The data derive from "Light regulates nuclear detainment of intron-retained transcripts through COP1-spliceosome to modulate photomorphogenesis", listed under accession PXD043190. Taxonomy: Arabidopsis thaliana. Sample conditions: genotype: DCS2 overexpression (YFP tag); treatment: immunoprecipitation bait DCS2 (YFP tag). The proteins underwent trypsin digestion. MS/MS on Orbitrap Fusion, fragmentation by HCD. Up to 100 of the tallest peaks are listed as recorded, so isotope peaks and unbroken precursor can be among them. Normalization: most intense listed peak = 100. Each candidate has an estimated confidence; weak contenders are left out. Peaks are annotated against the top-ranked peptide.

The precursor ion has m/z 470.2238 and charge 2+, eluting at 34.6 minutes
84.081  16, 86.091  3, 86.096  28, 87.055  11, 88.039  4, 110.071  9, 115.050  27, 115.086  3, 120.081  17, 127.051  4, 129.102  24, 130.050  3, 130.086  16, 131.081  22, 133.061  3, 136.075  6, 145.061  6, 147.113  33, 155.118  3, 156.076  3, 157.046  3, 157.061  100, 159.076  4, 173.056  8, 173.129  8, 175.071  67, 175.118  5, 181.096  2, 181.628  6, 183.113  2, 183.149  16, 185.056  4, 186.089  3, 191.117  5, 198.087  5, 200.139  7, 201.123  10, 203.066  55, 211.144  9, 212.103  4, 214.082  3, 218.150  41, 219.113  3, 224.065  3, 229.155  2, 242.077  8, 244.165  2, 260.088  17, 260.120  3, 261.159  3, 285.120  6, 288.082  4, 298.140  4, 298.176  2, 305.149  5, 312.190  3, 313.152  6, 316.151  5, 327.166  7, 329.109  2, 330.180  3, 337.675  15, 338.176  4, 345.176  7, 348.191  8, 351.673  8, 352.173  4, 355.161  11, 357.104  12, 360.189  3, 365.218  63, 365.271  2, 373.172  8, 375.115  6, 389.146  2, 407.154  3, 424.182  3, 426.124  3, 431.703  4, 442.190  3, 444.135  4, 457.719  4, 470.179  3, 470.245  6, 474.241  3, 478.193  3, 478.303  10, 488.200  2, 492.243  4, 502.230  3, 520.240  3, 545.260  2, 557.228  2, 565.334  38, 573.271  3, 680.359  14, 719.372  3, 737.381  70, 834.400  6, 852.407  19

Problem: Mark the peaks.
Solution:
147.113	y1
218.150	y2
365.218	y3
478.303	y4
565.334	y5
680.359	y6
737.381	y7
852.407	y8
203.066	b2
260.088	b3
375.115	b4
129.102	y1-18
130.086	y1-17
200.139	y2-18
201.123	y2-17
348.191	y3-17
719.372	y7-18
360.189	y7-18^2
834.400	y8-18
185.056	b2-18
242.077	b3-18
357.104	b4-18
444.135	b5-18
175.071	a2
145.061	internal-DG-28
173.056	internal-DG
191.117	internal-FA-28
219.113	internal-FA
261.159	internal-IF
288.082	internal-DGD
298.140	internal-DSI-18
316.151	internal-DSI
373.172	internal-GDSI
84.081	K-17 immonium
86.096	L/I immonium
88.039	D immonium
120.081	F immonium

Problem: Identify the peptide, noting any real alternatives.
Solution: SDGDSIFAK
Estimated probability: 0.99

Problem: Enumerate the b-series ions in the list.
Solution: b2, b3 and b4.